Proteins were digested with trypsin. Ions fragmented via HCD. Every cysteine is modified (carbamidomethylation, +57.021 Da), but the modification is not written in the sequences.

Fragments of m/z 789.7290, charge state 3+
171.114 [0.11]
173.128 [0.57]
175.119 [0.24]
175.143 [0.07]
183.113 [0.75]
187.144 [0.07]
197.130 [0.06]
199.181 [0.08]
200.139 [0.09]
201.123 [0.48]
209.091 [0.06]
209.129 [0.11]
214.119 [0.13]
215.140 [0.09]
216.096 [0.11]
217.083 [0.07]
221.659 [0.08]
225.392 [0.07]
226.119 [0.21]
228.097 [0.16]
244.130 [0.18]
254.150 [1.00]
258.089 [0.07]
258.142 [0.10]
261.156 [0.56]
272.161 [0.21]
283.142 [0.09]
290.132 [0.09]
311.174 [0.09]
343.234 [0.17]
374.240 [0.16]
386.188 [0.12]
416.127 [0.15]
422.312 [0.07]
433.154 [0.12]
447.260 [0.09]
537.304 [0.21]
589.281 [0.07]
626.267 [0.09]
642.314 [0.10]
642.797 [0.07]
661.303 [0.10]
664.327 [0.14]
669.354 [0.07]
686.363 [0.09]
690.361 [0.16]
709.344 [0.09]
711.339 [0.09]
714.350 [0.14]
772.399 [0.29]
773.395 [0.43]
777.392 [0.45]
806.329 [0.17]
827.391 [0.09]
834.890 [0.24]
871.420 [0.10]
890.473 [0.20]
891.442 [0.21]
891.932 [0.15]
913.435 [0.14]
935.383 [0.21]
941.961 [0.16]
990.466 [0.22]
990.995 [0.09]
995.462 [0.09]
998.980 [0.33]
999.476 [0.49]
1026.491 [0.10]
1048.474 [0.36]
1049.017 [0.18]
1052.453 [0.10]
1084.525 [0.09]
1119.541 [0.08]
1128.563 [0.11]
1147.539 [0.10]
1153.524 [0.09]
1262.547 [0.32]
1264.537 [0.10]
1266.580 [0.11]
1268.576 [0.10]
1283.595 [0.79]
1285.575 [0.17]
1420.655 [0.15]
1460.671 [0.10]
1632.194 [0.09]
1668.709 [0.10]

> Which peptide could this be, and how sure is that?
LSAVNTITFHPCISSSDYINK, 99%

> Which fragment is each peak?
171.114: int AV | 173.128: a2 | 183.113: b2-H2O | 187.144: int TI-CO | 197.130: int TI-H2O | 201.123: b2 | 214.119: int VN | 215.140: int TI | 216.096: int NT | 244.130: y2-NH3 | 254.150: b3-H2O | 258.089: int PC | 261.156: y2 | 272.161: b3 | 374.240: y3 | 537.304: y4 | 834.890: y14 2+ | 891.442: y15 2+ | 913.435: y8 | 941.961: y16 2+ | 990.466: y17-NH3 2+ | 998.980: y17 2+ | 999.476: y17 2+ isotope | 1266.580: y11-NH3 | 1283.595: y11 | 1420.655: y12

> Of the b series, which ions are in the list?
b2 and b3.

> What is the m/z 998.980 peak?
Identity of m/z 998.980: y17 2+ - the last 17 residues (NTITFHPCISSSDYINK), charge 2+.

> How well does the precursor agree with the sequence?
The deviation from the calculated m/z of 789.7265 is +3.2 ppm.

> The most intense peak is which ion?
The peak at m/z 254.150 is the ion b3-H2O, which here means the first 3 residues (LSA), charge 1+ after loss of water.